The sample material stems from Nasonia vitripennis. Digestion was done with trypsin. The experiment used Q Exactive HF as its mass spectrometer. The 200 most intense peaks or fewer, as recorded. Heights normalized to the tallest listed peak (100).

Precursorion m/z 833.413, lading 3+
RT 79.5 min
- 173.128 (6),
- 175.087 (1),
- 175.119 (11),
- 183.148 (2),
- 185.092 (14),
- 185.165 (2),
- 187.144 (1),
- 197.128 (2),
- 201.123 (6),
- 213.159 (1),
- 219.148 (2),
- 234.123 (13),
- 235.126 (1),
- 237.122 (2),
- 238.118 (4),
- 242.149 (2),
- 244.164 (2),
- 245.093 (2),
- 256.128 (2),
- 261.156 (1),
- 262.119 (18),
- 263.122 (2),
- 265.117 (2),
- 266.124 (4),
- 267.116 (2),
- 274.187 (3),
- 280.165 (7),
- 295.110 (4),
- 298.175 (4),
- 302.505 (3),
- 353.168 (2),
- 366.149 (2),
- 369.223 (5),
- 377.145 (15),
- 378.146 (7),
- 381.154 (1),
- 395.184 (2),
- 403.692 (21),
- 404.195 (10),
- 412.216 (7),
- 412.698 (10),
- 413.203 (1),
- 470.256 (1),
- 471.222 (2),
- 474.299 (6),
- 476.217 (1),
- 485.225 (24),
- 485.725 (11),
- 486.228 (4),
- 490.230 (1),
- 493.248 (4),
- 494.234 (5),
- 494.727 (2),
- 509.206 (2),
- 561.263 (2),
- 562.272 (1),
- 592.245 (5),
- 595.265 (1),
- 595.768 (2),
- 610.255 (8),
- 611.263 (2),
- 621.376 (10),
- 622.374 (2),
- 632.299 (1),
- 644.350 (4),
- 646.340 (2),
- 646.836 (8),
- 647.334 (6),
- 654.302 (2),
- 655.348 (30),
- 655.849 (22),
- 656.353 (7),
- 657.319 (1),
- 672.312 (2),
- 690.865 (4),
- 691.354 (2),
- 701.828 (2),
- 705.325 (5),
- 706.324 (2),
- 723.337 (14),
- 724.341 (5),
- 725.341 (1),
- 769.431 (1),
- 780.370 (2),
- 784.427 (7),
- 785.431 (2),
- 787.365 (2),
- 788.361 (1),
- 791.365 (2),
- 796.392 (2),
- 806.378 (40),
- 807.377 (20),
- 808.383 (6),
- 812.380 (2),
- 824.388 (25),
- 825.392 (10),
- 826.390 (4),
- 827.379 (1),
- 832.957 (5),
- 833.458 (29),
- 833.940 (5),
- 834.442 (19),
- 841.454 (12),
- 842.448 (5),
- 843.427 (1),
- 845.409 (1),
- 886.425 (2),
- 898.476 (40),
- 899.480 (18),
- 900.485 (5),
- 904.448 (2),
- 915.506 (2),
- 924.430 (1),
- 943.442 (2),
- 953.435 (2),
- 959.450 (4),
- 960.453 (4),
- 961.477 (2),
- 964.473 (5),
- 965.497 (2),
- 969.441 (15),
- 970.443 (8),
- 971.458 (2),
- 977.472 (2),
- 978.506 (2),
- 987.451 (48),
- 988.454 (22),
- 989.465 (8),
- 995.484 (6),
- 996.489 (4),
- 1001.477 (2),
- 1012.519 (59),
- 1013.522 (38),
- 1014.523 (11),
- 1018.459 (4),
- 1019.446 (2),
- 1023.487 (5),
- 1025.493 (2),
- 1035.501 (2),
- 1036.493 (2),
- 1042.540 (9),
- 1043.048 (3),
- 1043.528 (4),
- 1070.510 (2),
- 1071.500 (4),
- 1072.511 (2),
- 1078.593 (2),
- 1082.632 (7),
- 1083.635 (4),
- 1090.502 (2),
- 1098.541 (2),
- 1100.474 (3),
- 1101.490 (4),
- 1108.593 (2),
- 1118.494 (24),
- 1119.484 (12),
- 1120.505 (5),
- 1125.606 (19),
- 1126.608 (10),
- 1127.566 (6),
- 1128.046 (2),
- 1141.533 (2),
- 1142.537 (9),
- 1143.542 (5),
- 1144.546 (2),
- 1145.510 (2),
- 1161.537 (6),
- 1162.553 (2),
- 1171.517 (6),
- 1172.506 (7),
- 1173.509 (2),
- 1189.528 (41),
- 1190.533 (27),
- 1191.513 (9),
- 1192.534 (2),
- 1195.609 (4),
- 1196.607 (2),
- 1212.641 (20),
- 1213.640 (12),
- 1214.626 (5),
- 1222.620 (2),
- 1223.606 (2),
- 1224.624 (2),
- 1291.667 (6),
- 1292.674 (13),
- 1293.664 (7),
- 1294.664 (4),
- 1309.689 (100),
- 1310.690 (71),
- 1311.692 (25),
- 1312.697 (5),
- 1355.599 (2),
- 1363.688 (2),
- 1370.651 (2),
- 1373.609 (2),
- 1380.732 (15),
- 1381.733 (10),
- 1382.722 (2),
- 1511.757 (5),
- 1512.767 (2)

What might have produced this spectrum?
- HQDQTLTYMAPSINGGYFSIVR - 99%

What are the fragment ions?
y1	175.119
y2	274.187
y4	474.299
y5	621.376
y6	784.427
y7	841.454
y8	898.476
y9	1012.519
y10	1125.606
y11	1212.641
y12	1309.689
y12^2	655.348
y13	1380.732
y13^2	690.865
y14	1511.757
b2	266.124
b3	381.154
b4	509.206
b5	610.255
b6	723.337
b7	824.388
b7^2	412.698
b8	987.451
b8^2	494.234
b9	1118.494
b10	1189.528
b10^2	595.265
b12	1373.609
y9-17	995.484
y11-17	1195.609
y12-18	1291.667
y12-17	1292.674
y12-18^2	646.340
y12-17^2	646.836
y13-17	1363.688
b5-18	592.245
b6-18	705.325
b6-18^2	353.168
b7-18	806.378
b7-18^2	403.692
b8-18	969.441
b8-18^2	485.225
b9-18	1100.474
b10-18	1171.517
b10-17	1172.506
b12-18	1355.599
a7	796.392
a8	959.450
a9	1090.502
a10	1161.537
int. SI-28	173.128
int. PS	185.092
int. IV-28	185.165
int. SI	201.123
int. IV	213.159
int. TY-28	237.122
int. APS-18	238.118
int. APS	256.128
int. TY	265.117
int. YM-28	267.116
int. PSI-18	280.165
int. YM	295.110
int. PSI	298.175
int. YMA	366.149
int. PSIN	412.216
b7-18^2 13C	404.195
b7^2 13C	413.203
b8-18^2 13C	485.725
b8-18^2 13C2	486.228
b10^2 13C	595.768
b5 13C	611.263
y5 13C	622.374
y12-17^2 13C	647.334
y12^2 13C	655.849
y12^2 13C2	656.353
b6-18 13C	706.324
b6 13C	724.341
b6 13C2	725.341
y6 13C	785.431
b7-18 13C	807.377
b7-18 13C2	808.383
b7 13C	825.392
b7 13C2	826.390
y8 13C	899.480
y8 13C2	900.485
a8 13C	960.453
b8-18 13C	970.443
b8 13C	988.454
b8 13C2	989.465
y9-17 13C	996.489
y9 13C	1013.522
y9 13C2	1014.523
y10 13C	1126.608
b10-17 13C	1173.509
b10 13C	1190.533
y11-17 13C	1196.607
y11 13C	1213.640
y12 13C	1310.690
y12 13C2	1311.692
y12 13C3	1312.697
y13 13C	1381.733
y14 13C	1512.767

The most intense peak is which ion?
m/z 1309.689 is due to y12, that is, the last 12 residues (PSINGGYFSIVR), charge 1+.

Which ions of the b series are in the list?
b2, b3, b4, b5, b6, b7, b8, b9, b10 and b12.

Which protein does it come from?
Uncharacterized protein (100120779, A0A7M7G992), residues 224 to 245.